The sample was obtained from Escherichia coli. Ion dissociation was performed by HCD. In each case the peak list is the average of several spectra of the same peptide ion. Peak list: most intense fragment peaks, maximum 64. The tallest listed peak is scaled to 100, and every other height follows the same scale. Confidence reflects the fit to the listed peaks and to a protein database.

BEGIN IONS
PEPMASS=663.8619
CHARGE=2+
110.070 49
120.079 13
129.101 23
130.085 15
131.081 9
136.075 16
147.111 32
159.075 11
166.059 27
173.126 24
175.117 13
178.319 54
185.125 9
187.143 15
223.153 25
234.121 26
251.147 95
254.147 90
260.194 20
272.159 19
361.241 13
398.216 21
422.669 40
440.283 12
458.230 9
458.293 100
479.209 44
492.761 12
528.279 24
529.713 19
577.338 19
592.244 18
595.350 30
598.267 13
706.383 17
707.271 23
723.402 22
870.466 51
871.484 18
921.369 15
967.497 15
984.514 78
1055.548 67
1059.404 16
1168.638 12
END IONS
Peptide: GTLANFQHPTLK
P(correct): 0.99
Elemental formula: C60H95N17O17
Calculated mass: 1325.7092 Da
Bond coverage: 10 of 11
From protein: Iron-sulfur cluster carrier protein (mrp, P0AF08)
Taxon: Escherichia coli
Peak identities: y1+ = 147.111, y2+ = 260.194, y3+ = 361.241, y4+ = 458.293, y5+ = 595.350, y6+ = 723.402, y7+ = 870.466, y8+ = 984.514, y8++ = 492.761, y9+ = 1055.548, y9++ = 528.279, y10+ = 1168.638, b2+ = 159.075, b3+ = 272.159, y1-H2O+ = 129.101, y1-NH3+ = 130.085, y4-H2O+ = 440.283, y5-H2O+ = 577.338, y6-NH3+ = 706.383, y8-NH3+ = 967.497, b3-H2O+ = 254.147, a2+ = 131.081, internal LA = 185.125, Imm-H = 110.070, Imm-F = 120.079